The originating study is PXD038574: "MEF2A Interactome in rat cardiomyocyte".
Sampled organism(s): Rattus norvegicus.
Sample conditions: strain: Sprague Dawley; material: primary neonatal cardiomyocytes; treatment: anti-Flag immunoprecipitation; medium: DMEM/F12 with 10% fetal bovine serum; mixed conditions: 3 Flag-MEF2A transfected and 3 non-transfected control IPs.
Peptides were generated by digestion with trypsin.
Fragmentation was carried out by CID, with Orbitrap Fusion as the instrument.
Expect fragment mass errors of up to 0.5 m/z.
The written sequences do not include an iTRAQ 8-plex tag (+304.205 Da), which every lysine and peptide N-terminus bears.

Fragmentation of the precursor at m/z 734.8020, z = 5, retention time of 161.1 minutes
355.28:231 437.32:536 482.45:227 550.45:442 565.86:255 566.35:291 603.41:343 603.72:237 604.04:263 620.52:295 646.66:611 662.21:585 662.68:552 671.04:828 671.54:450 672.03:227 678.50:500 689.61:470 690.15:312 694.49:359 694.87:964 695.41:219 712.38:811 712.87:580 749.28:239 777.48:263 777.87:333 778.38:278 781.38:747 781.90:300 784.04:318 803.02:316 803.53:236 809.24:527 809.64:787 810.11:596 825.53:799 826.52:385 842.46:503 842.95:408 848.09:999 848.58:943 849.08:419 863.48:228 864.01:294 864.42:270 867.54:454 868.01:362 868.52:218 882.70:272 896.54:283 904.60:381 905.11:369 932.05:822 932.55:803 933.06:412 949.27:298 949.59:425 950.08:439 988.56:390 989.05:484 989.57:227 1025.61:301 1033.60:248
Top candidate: IKIEFTPEQIEEFKEAFQLFDR [very strong, 99%]
Formula: C150[13C]21H265N38[15N]3O47
Cleavages seen: 13 of 21
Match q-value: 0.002
Source protein: Myosin light chain 3 (Myl3, P16409)
Protein's organism: Rattus norvegicus
Measured neutral mass: 3668.974 Da
Annotation: 671.04: b6++, 932.05: y12++, 825.53: y6+, 437.32: y3+, 678.50: y5+, 867.54: y11++, 550.45: y4+, 988.56: y13++, 826.52: y6+ M+1, 1025.61: y8+, 620.52: b5++, 896.54: y7+, 882.70: b14+++, 1033.60: b12++, 482.45: b3++